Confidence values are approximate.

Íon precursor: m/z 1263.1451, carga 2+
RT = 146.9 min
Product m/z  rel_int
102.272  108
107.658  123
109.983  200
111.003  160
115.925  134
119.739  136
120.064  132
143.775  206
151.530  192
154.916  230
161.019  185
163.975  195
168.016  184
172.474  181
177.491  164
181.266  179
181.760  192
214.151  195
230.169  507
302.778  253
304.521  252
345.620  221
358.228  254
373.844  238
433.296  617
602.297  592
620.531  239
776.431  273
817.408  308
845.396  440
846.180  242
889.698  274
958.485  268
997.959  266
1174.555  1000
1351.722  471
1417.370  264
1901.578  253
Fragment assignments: {"433.296": "y2", "776.431": "y5", "1351.722": "y10", "358.228": "b1", "602.297": "b3", "845.396": "b5", "958.485": "b6", "1174.555": "b8", "230.169": "whole tag"}
Potential peptides:
#1 [TMT6plex]-QEDGWLTDPYTLTEVDGK[TMT6plex]: very likely, 90%
Theoretical neutral mass: 2524.2739 Da
Mass error: +0.7 ppm
Explained intensity: 43%
Bond coverage: 7 of 17
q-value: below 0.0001
Organism: Felis catus

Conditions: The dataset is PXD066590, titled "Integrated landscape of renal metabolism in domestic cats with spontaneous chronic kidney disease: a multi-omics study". The sample derives from Felis catus. Proteins were cut into peptides with trypsin. The experiment used Orbitrap Fusion Lumos as its mass spectrometer.